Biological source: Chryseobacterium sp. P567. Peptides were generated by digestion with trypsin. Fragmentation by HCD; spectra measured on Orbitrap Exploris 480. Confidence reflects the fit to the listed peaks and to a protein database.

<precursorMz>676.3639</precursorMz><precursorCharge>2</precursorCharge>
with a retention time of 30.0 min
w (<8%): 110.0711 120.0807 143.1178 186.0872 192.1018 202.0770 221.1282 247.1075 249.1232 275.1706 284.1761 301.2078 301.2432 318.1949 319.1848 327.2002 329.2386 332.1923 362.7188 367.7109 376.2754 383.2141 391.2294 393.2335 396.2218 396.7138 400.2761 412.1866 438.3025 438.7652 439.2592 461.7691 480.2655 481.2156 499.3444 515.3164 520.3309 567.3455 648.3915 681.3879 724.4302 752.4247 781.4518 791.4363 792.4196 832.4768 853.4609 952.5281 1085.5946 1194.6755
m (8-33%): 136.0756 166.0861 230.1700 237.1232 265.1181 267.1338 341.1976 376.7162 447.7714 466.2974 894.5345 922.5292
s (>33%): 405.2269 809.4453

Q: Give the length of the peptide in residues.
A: 10 residues.

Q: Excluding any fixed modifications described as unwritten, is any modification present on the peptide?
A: Yes. To be listed: a TMT 6/10/11-plex tag on the N-terminus.

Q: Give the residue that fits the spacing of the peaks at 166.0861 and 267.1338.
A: The gap comes to 101.0477. The residue that fits is threonine (T), residue mass 101.0477.

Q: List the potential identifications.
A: [TMT6plex]-VHTNAGIYTF, confident

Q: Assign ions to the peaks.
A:
mz,ion
166.0861,y1
267.1338,y2
329.2386,b1
466.2974,b2
567.3455,b3
681.3879,b4
752.4247,b5
376.7162,b5^2
809.4453,b6
405.2269,b6^2
922.5292,b7
461.7691,b7^2
1085.5946,b8
249.1232,y2-18
412.1866,y3-18
367.7109,b5-18^2
791.4363,b6-18
792.4196,b6-17
396.2218,b6-18^2
396.7138,b6-17^2
301.2432,a1
438.3025,a2
724.4302,a5
781.4518,a6
894.5345,a7
186.0872,NA internal
237.1232,YT-28 internal
247.1075,YT-18 internal
265.1181,YT internal
110.0711,imm(H)
120.0807,imm(F)
136.0756,imm(Y)
230.1700,whole tag

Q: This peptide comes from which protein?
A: Acyl-CoA thioesterase (EU348_13110, A0A411DNX0, Chryseobacterium indologenes), residues 105 to 114.

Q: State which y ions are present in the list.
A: y1 and y2.

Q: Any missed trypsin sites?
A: No missed sites.

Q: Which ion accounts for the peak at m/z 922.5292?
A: m/z 922.5292 is assigned as b7, that is, the first 7 residues (VHTNAGI), charge 1+.